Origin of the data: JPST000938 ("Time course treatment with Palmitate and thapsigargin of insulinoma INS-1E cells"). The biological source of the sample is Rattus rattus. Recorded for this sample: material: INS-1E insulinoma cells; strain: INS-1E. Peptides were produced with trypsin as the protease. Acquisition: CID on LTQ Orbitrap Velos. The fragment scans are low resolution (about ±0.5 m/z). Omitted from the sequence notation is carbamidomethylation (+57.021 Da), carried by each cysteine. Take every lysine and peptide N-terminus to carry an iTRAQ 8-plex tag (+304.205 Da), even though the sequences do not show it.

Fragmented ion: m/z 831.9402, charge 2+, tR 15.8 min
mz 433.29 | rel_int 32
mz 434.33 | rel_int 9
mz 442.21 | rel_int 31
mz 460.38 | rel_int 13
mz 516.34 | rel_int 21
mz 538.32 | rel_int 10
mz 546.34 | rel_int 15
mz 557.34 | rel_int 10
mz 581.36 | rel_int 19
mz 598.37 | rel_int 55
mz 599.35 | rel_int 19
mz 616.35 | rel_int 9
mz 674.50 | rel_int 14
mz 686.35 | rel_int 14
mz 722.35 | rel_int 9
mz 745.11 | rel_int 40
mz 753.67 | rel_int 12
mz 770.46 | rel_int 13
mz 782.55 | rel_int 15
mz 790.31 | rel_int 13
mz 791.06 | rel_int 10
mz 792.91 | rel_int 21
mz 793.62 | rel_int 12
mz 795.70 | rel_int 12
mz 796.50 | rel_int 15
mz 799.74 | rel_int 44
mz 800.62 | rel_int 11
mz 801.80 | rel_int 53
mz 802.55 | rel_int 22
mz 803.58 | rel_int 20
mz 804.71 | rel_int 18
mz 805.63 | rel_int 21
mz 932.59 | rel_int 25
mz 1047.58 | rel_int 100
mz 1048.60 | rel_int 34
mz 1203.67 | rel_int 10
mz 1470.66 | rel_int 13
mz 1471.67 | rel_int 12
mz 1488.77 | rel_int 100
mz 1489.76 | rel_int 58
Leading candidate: QLQEEDRGIDR
Match confidence: confident, 99%
Next best: none
PTMs: only the fixed ones
Calculated mass: 1661.8640 Da
Error: +1.1 ppm
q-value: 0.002
Source protein: Calcium uniporter protein (Mcu, A6K3V1)
Location: 113-123
Stretches of unproven order: G8-D10
Ion assignments: 433.29: b1, 434.33: b1 isotope, 460.38: y4, 546.34: b2, 616.35: y5, 674.50: b3, 745.11: b10^2+, 932.59: b5, 1047.58: b6, 1048.60: b6 isotope, 1203.67: b7, 1488.77: b10, 1489.76: b10 isotope